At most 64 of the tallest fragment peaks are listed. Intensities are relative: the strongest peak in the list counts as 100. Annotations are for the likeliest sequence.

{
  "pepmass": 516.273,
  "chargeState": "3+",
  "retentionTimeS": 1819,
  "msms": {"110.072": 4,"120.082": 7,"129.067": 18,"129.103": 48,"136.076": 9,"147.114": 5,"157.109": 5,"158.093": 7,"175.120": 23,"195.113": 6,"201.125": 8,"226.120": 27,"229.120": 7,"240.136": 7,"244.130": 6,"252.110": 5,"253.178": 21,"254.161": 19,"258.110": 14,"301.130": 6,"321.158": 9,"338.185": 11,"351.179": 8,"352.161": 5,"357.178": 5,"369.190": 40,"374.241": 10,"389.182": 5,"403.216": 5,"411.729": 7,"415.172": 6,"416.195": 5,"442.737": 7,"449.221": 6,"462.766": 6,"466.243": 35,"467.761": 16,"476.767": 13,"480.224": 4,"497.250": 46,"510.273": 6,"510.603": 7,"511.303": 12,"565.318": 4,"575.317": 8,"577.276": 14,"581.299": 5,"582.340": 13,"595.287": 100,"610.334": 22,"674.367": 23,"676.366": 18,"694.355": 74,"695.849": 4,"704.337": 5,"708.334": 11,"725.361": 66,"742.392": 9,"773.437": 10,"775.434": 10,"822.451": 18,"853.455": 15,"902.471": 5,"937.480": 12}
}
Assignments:
m/z 136.076: imm(Y)
m/z 157.109: y1-H2O
m/z 158.093: y1-NH3
m/z 175.120: y1
m/z 201.125: int. LD-CO
m/z 229.120: int. LD
m/z 244.130: int. DK
m/z 254.161: b2
m/z 258.110: int. EQ
m/z 321.158: y2-NH3
m/z 338.185: y2
m/z 351.179: b3-H2O
m/z 352.161: b3-NH3
m/z 357.178: int. DQL
m/z 369.190: b3
m/z 403.216: y6-NH3++
m/z 411.729: y6++
m/z 449.221: y3-NH3
m/z 466.243: y3
m/z 467.761: b8-H2O++
m/z 476.767: b8++
m/z 480.224: b4-NH3
m/z 497.250: b4
m/z 510.273: parent-H2O+++
m/z 510.603: parent-NH3+++
m/z 577.276: y4-H2O
m/z 581.299: y9-NH3++
m/z 582.340: a5
m/z 595.287: y4
m/z 610.334: b5
m/z 694.355: y5
m/z 695.849: y11++
m/z 708.334: b6-NH3
m/z 725.361: b6
m/z 822.451: y6
m/z 853.455: b7
m/z 937.480: y7
Call: RPDQLDKVEQYR, probability 99%
Modifications: none; Molecular formula: C66H107N21O22; Theoretical neutral mass: 1545.7900 Da; Share of listed intensity explained: 69%; Bond coverage: 11 of 11; Organism: Homo sapiens; Neutral mass: 1545.797 Da; Stretches of unproven order: none

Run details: The sample material stems from Homo sapiens. Which fragmentation method? HCD.